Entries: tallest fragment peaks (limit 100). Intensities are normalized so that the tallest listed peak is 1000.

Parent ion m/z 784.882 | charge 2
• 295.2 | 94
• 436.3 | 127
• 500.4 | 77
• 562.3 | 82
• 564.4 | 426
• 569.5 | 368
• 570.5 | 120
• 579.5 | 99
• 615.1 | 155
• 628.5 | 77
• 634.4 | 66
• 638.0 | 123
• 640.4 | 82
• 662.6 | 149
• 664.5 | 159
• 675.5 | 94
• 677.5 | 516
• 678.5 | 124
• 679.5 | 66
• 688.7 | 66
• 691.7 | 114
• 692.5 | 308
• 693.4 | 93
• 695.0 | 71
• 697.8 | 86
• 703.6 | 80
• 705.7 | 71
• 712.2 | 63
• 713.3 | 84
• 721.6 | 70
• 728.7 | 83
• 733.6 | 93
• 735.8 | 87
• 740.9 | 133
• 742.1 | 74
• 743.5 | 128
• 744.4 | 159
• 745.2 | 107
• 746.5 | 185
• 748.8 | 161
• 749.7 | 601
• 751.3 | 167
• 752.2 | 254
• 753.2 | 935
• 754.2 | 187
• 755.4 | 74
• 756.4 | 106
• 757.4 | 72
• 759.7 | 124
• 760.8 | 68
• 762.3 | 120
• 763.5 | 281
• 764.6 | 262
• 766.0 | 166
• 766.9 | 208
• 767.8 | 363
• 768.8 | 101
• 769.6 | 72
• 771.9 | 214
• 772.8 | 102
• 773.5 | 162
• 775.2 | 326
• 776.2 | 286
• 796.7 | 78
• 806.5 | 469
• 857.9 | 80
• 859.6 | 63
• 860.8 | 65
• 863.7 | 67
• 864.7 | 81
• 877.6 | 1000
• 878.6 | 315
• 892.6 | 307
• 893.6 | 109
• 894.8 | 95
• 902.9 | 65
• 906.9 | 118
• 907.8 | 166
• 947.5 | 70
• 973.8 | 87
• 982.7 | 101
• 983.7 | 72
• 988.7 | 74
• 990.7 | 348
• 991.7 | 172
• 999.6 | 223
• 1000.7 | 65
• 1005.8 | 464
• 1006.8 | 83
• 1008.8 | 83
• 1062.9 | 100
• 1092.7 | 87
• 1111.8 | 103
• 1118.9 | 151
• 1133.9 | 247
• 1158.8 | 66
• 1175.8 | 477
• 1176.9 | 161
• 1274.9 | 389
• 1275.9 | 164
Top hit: FM[Oxidation]VGQIAEIQNM[Oxidation]R - 99%
Calculated monoisotopic mass: 1567.7487 Da | Matched intensity: 43% | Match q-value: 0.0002 | Observed mass: 1567.749 Da | Order not fixed by the main ion series: F1-M2, N11-R13
Identified fragments: b2 295.2, y3 436.3, y4 564.4, b5 579.5, y11²⁺ 638.0, b6-NH3 675.5, y5 677.5, y5 iso1 678.5, b6 692.5, b6 iso1 693.4, b7-NH3 746.5, b7 763.5, y6 806.5, y7-H2O 859.6, y7 877.6, y7 iso1 878.6, b8 892.6, b8 iso1 893.6, b9-NH3 988.7, y8 990.7, y8 iso1 991.7, b9 1005.8, b9 iso1 1006.8, y9 1118.9, b10 1133.9, y10-NH3 1158.8, y10 1175.8, y10 iso1 1176.9, y11 1274.9, y11 iso1 1275.9

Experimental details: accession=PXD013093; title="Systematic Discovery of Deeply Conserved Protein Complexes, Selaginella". Sample origin: Selaginella moellendorffii. For digestion, trypsin was used. Note that the instrument was Orbitrap Fusion Lumos. Fragment masses are of low resolution, good to about 0.5 m/z.